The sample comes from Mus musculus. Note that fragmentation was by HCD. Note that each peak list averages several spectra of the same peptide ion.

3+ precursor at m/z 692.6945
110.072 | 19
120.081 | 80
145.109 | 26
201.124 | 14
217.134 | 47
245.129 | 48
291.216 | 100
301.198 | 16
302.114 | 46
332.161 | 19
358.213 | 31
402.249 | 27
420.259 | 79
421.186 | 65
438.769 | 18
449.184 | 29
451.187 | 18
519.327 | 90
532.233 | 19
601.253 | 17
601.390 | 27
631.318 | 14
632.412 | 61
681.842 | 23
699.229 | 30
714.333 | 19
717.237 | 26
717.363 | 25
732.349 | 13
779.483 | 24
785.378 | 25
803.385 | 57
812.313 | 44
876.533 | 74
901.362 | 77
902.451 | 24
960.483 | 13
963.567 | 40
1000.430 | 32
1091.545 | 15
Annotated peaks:
120.081  immonium F
145.109  cleaved tag
201.124  int SL
217.134  int PF-CO
245.129  int PF
291.216  y1
332.161  int SPF
358.213  int PFL
402.249  y2-H2O
420.259  y2
438.769  y6²⁺
519.327  y3
532.233  b4-H3PO4
632.412  y4
699.229  b5-H2O
717.237  b5
732.349  b6-H3PO4
779.483  y5
803.385  b7-H3PO4
812.313  b6-H2O
876.533  y6
901.362  b7
902.451  b8-H3PO4
963.567  y7
1000.430  b8
Candidates:
#1 [+144.1021]-ASS[+79.9663]C[+57.0215]SLAVISPFLVEK[+144.1021] - 60%
#2 [+144.1021]-AS[+79.9663]SC[+57.0215]SLAVISPFLVEK[+144.1021] - 40%
Positional isomers that this scan does not fully resolve.
Species: Mus musculus